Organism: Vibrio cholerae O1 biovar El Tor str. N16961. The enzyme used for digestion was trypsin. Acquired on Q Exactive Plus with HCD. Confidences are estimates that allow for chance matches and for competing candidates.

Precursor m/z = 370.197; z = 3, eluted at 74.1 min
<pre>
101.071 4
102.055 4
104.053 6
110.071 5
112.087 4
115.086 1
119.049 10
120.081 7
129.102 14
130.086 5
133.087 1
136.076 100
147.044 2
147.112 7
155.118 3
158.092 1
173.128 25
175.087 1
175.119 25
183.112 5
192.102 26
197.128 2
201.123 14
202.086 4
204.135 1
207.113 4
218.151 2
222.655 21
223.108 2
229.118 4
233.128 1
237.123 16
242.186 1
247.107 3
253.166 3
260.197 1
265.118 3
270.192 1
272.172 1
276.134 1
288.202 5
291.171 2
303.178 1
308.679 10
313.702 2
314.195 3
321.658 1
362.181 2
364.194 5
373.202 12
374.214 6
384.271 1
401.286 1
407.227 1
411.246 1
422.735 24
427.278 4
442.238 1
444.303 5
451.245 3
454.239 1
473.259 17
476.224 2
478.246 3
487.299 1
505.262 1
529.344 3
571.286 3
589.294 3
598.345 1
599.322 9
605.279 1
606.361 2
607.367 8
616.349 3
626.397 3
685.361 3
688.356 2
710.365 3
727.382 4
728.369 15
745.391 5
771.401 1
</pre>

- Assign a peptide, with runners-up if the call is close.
  YTVEGDLRR (0.99)

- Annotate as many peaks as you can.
  - y1, 175.119
- y3, 444.303
- y3^2, 222.655
- y5, 616.349
- y5^2, 308.679
- y6, 745.391
- y6^2, 373.202
- y7^2, 422.735
- y8^2, 473.259
- b2, 265.118
- y1-17, 158.092
- y2-17, 314.195
- y3-17, 427.278
- y5-18, 598.345
- y5-17, 599.322
- y6-18, 727.382
- y6-17, 728.369
- b2-18, 247.107
- a2, 237.123
- parent-18^3, 364.194
- internal TV-28, 173.128
- internal TV-18, 183.112
- internal TV, 201.123
- internal VE, 229.118
- internal LR, 270.192
- internal GDLR, 442.238
- imm. E, 102.055
- imm. R-17, 112.087
- imm. Y, 136.076

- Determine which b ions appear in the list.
  b2.